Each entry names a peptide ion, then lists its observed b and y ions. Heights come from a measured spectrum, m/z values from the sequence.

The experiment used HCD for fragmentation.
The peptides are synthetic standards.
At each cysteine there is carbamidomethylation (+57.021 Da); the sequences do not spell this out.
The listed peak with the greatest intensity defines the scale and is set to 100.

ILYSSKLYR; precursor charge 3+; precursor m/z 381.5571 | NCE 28
175.119 (7) = y1
227.175 (9) = b2
290.184 (4) = y4(2+)
333.700 (12) = y5(2+)
338.182 (11) = y2
377.216 (47) = y6(2+)
451.266 (25) = y3
458.748 (100) = y7(2+)
515.290 (51) = y8(2+)
579.361 (10) = y4
666.393 (25) = y5
753.425 (54) = y6
916.489 (8) = y7

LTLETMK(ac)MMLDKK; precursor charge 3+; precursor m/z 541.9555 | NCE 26
147.113 (2) = y1
215.139 (19) = b2
275.208 (9) = y2
390.235 (2) = y3
468.256 (2) = y7(2+)
503.319 (3) = y4
533.776 (2) = y8(2+)
584.300 (18) = y9(2+)
634.359 (4) = y5
648.822 (23) = y10(2+)
705.364 (100) = y11(2+)
755.888 (63) = y12(2+)
765.400 (6) = y6
935.505 (5) = y7
1066.546 (3) = y8
1167.593 (5) = y9
1296.636 (2) = y10

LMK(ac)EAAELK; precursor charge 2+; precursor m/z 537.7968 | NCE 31
147.113 (24) = y1
245.132 (14) = b2
260.197 (22) = y2
389.239 (4) = y3
415.237 (14) = b3
415.735 (23) = y7(2+)
460.277 (4) = y4
481.255 (29) = y8(2+)
531.314 (23) = y5
660.356 (43) = y6
830.462 (100) = y7
961.502 (26) = y8

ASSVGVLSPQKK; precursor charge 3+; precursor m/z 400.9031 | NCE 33
147.113 (12) = y1
159.076 (31) = b2
246.108 (2) = b3
250.663 (12) = y4(2+)
275.208 (30) = y2
294.179 (6) = y5(2+)
350.721 (11) = y6(2+)
400.255 (5) = y7(2+)
403.266 (8) = y3
428.766 (30) = y8(2+)
478.300 (10) = y9(2+)
500.319 (100) = y4
521.816 (5) = y10(2+)
565.332 (5) = y11(2+)
587.351 (76) = y5
700.435 (75) = y6
799.504 (11) = y7
856.525 (74) = y8
955.594 (5) = y9

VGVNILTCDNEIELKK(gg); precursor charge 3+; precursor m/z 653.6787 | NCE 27
157.097 (11) = b2
256.166 (10) = b3
261.156 (26) = y1
316.192 (2) = y4(2+)
370.208 (23) = b4
372.734 (10) = y5(2+)
389.251 (36) = y2
483.293 (36) = b5
494.277 (2) = y7(2+)
502.335 (43) = y3
596.377 (28) = b6
631.377 (100) = y4
631.806 (17) = y9(2+)
682.330 (25) = y10(2+)
697.424 (6) = b7
738.872 (24) = y11(2+)
744.461 (65) = y5
795.414 (11) = y12(2+)
852.435 (10) = y13(2+)
857.455 (3) = b8
873.504 (12) = y6
901.969 (7) = y14(2+)
930.480 (9) = y15(2+)
972.482 (6) = b9
987.547 (11) = y7
1086.525 (8) = b10
1102.574 (10) = y8
1215.567 (21) = b11
1262.604 (7) = y9
1363.652 (9) = y10

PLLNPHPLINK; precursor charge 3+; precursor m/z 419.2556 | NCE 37
147.113 (39) = y1
211.144 (100) = b2
244.166 (4) = y4(2+)
261.156 (55) = y2
324.228 (25) = b3
336.695 (6) = b6(2+)
361.221 (14) = y6(2+)
374.240 (27) = y3
438.271 (37) = b4
487.324 (12) = y4
535.324 (6) = b5
584.377 (66) = y5
672.383 (18) = b6
818.488 (5) = y7

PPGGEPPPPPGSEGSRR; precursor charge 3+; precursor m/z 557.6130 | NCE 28
175.119 (4) = y1
195.113 (3) = b2
238.140 (5) = y4(2+)
252.134 (2) = b3
309.156 (1) = b4
423.215 (1) = y8(2+)
438.198 (28) = b5
471.741 (4) = y9(2+)
475.274 (2) = y4
520.268 (12) = y10(2+)
535.251 (14) = b6
568.794 (17) = y11(2+)
604.316 (2) = y5
617.320 (100) = y12(2+)
632.304 (2) = b7
681.842 (2) = y13(2+)
710.352 (5) = y14(2+)
729.357 (2) = b8
738.863 (27) = y15(2+)
748.370 (2) = y7
748.860 (4) = b16(2+)
787.390 (34) = y16(2+)
845.422 (9) = y8
942.475 (5) = y9
1039.528 (2) = y10
1196.558 (1) = b13

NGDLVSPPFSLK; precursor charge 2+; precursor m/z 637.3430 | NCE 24
147.113 (2) = y1
172.072 (22) = b2
260.197 (1) = y2
287.099 (47) = b3
347.229 (3) = y3
400.183 (39) = b4
499.251 (18) = b5
586.283 (6) = b6
591.350 (2) = y5
688.403 (39) = y6
775.435 (100) = y7
874.503 (42) = y8
987.587 (14) = y9
1102.614 (4) = y10

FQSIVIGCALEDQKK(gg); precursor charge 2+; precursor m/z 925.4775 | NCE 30
261.156 (16) = y1
276.134 (60) = b2
363.166 (29) = b3
389.251 (15) = y2
476.250 (10) = b4
517.309 (19) = y3
575.319 (11) = b5
632.336 (24) = y4
638.322 (7) = y10(2+)
687.856 (3) = y11(2+)
688.403 (4) = b6
761.379 (18) = y5
787.914 (6) = y13(2+)
874.463 (14) = y6
945.500 (14) = y7
1105.531 (14) = y8
1162.552 (100) = y9
1275.636 (64) = y10
1374.705 (42) = y11
1487.789 (6) = y12
1574.821 (13) = y13

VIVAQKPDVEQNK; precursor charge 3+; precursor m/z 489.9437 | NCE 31
147.113 (5) = y1
213.160 (40) = b2
261.156 (8) = y2
312.228 (3) = b3
389.214 (6) = y3
415.206 (4) = y7(2+)
479.254 (13) = y8(2+)
518.257 (6) = y4
543.283 (6) = y9(2+)
578.801 (33) = y10(2+)
617.325 (12) = y5
628.336 (79) = y11(2+)
684.878 (9) = y12(2+)
732.352 (4) = y6
829.405 (100) = y7
957.500 (16) = y8
1085.559 (2) = y9
1156.596 (2) = y10